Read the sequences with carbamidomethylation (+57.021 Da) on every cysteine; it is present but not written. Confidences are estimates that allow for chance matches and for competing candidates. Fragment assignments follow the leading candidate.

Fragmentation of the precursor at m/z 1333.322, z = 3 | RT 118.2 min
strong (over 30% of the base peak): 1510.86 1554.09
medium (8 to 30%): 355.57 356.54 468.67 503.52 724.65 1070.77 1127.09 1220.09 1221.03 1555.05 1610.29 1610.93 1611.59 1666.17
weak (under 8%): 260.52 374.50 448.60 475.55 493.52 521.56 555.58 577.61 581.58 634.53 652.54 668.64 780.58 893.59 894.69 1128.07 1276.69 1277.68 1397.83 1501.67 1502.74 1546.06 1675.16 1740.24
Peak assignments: {"260.52": "y2-18", "356.54": "b3-18", "374.50": "b3", "448.60": "y4", "493.52": "a4", "503.52": "b4-18", "521.56": "b4", "577.61": "y5", "634.53": "b5-18", "652.54": "b5", "724.65": "y6", "780.58": "b6", "893.59": "b7", "894.69": "y8", "1220.09": "y22^2+", "1610.29": "y29^2+"}
Interpretation: EEDFMQLSPQELISVISNDSLNVEKEEAVFEAVMK, good, 90%
Mods: none; Elemental formula: C174H277N41O62S2; Theoretical neutral mass: 3996.9224 Da; Intensity explained: 25%; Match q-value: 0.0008; Organism: Homo sapiens; Residues the ladder does not order: E1-D3, S8-I13, S14-E27, A28-V29, A32-K35

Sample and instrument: Taxon: Homo sapiens. Digested with trypsin. The instrument in this experiment was Orbitrap Fusion Lumos; ions were fragmented by HCD. Low-resolution MS/MS; allow 0.5 m/z on fragment masses.